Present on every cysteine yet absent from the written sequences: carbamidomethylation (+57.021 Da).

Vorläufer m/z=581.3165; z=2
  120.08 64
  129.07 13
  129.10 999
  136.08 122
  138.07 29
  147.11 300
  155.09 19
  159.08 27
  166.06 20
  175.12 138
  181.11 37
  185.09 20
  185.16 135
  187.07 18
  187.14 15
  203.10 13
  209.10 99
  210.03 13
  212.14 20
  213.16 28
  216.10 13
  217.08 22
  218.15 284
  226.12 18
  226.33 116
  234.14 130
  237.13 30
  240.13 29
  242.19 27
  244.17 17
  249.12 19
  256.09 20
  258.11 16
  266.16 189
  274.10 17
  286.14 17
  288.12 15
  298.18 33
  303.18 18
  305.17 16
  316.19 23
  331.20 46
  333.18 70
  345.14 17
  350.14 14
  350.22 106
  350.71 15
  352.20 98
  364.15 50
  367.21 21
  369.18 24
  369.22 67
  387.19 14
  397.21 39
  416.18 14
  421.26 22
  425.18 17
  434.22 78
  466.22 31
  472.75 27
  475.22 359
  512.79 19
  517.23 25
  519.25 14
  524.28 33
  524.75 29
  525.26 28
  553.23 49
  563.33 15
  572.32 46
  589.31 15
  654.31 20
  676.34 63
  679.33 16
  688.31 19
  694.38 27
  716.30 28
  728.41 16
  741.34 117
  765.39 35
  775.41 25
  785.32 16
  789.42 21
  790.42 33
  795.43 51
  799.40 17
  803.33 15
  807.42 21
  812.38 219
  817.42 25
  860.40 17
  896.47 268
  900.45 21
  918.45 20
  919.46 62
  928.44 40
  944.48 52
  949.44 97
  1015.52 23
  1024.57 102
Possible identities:
1. HKTTIFTDAK [high, 99%]
Molecular formula: C52H84N14O16
Theoretical neutral mass: 1160.6190 Da
Explained intensity: 46%
Cleavages seen: 8 of 9
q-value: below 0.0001
Precursor neutral mass: 1160.618 Da
Assigned peaks: 120.08 (immonium F), 129.10 (y(1)-H2O), 147.11 (y(1)), 218.15 (y(2)), 266.16 (b(2)), 288.12 (int TDA), 298.18 (int TTI-H2O), 316.19 (int TTI), 331.20 (int KTT), 333.18 (y(3)), 364.15 (int FTD), 367.21 (b(3)), 434.22 (y(4)), 472.75 (b(8)++), 512.79 (y(9)++), 563.33 (b(5)-H2O), 572.32 (precursor-H2O++), 694.38 (y(6)), 728.41 (b(6)), 795.43 (y(7)), 896.47 (y(8)), 944.48 (b(8)), 1015.52 (b(9)), 1024.57 (y(9))
Probably co-isolated: LVHASEQYSK [z=2] - 213.16 (b(2)), 234.14 (y(2)), 350.22 (b(3)), 397.21 (y(3)), 421.26 (b(4)), 525.26 (y(4)), 654.31 (y(5)), 741.34 (y(6)), 765.39 (b(7)), 812.38 (y(7)), 949.44 (y(8))

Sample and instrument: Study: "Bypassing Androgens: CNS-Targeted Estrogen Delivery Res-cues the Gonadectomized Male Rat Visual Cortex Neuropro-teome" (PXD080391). Source organism: Rattus norvegicus. The sample: strain: Brown Norway; material: visual cortex. The protease here was trypsin. Run on Orbitrap Exploris 480.